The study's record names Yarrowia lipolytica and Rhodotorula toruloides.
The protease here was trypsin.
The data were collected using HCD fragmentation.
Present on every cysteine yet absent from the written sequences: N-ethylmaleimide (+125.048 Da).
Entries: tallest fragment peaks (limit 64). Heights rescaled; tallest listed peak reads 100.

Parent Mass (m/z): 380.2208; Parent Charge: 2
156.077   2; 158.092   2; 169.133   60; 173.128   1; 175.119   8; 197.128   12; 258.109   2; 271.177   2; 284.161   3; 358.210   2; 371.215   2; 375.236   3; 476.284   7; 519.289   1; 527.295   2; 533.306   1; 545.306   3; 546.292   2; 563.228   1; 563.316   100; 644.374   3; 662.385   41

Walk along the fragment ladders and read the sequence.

Precursor m/z 380.2208 at 2+ works out to 758.427 Da neutral mass.

y-ion ladder, read starting at the C-terminus, from H2O plus a proton (19.018):
y1 175.119: +156.101 = R
y3 375.236: +200.117 = a gap, perhaps L/I + S, or T + V
y4 476.284: +101.048 = T
y5 563.316: +87.032 = S
y6 662.385: +99.069 = V
Subtracting the last y ion from MH+: 97.05 = P

The b-ion series, read from the N-terminus, with a start of 1.007 (one proton):
b2 197.128: +196.121 = a gap, perhaps P + V
b3 284.161: +87.033 = S

Partial sequence: PVST<200.117>R.

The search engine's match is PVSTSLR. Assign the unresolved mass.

200.117: SL, 200.116 by calculation
Its calculated mass is 758.429 Da, and the precursor gives 758.427.

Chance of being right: 99%
Ion assignments: y1-NH3 (158.092); a2 (169.133); y1 (175.119); b2 (197.128); y2-NH3 (271.177); b3 (284.161); y3-NH3 (358.210); parent-H2O^2+ (371.215); y3 (375.236); y4 (476.284); y5-H2O (545.306); y5-NH3 (546.292); y5 (563.316); y6-H2O (644.374); y6 (662.385)